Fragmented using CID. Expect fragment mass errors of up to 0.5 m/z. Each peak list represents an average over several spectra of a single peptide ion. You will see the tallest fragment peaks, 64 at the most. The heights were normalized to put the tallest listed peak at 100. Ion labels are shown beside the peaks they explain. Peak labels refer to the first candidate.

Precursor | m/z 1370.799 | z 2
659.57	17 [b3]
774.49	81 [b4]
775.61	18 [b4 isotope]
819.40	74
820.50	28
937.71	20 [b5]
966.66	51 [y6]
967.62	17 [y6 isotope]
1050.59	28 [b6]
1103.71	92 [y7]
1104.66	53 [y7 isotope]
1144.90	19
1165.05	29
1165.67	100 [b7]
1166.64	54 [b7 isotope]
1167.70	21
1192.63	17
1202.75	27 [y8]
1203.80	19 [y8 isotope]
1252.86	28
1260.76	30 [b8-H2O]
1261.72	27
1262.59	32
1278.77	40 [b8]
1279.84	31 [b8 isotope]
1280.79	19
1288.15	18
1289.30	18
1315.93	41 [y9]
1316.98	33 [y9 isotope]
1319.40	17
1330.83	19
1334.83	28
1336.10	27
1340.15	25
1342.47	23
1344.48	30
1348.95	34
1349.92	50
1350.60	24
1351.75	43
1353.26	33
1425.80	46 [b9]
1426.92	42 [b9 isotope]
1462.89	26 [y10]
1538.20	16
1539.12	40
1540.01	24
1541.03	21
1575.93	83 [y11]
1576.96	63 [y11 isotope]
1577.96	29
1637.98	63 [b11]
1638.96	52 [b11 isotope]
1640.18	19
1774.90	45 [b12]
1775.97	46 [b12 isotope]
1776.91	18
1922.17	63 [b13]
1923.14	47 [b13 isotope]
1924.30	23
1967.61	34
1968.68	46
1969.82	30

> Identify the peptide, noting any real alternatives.
1. [iTRAQ8plex]-LQLDYLDLFLVHFPVATK[iTRAQ8plex]	secure

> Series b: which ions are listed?
b3, b4, b5, b6, b7, b8, b9, b11, b12 and b13.